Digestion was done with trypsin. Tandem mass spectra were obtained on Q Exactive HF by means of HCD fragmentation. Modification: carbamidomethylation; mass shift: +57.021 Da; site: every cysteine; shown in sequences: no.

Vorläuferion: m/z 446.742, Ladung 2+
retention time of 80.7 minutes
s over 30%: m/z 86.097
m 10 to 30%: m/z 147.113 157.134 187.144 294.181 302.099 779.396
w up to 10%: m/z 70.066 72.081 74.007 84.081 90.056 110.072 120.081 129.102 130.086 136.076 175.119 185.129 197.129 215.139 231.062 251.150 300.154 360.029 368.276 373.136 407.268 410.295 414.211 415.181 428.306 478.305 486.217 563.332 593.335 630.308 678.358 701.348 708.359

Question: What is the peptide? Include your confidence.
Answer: LADDALFK
ID confidence: very strong

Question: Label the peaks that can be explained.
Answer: y_1 +K (147.113), y_2 +F (294.181), y_3 +L (407.268), y_4 +A (478.305), y_5 +D (593.335), y_6 +D (708.359), y_7 +A (779.396), b_2 +LA (185.129), b_3 +D (300.154), b_4 +D (415.181), b_5 +A (486.217), y_1-H2O (129.102), y_1-NH3 (130.086), a_2 (157.134), int(DD) (231.062), int(ADD) (302.099), int(ADDA) (373.136), imm(K-NH3) (84.081), imm(L/I) (86.097), imm(F) (120.081)

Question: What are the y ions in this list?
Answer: y1, y2, y3, y4, y5, y6 and y7.

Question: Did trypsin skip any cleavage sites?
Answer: Zero missed sites.

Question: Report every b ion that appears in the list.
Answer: b2, b3, b4 and b5.